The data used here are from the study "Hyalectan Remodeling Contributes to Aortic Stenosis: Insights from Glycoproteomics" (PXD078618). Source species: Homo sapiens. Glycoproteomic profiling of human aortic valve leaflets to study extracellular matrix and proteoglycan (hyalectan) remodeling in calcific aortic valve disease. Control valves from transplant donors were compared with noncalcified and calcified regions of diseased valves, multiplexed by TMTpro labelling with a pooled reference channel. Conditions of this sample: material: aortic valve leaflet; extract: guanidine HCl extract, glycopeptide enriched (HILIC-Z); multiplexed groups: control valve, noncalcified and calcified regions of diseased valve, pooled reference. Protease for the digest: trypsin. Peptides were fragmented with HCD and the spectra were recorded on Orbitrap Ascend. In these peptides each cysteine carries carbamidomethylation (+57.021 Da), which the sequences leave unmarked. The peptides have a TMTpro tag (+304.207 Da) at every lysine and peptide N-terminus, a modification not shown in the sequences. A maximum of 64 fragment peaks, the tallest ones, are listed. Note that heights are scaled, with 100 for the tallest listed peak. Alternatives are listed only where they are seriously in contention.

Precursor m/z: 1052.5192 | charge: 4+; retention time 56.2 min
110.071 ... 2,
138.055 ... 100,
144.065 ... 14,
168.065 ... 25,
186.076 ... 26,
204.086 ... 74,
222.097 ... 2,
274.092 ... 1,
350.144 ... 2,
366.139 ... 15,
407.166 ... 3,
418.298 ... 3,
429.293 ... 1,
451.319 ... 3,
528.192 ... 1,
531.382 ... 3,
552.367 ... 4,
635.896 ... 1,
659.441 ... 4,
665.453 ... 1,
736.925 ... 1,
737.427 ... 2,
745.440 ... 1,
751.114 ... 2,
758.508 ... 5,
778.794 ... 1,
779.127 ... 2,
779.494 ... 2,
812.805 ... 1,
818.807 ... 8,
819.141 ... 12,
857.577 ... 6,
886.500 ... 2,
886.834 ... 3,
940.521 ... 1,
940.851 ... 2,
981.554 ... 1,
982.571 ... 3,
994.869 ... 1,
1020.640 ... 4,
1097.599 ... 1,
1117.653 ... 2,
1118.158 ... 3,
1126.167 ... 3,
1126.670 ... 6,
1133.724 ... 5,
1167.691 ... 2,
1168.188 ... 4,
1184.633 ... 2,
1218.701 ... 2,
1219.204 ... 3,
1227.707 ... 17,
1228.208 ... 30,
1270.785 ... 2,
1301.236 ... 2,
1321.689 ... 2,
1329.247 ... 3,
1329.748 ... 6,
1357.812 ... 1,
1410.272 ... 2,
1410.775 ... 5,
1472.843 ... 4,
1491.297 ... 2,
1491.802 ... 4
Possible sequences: not identified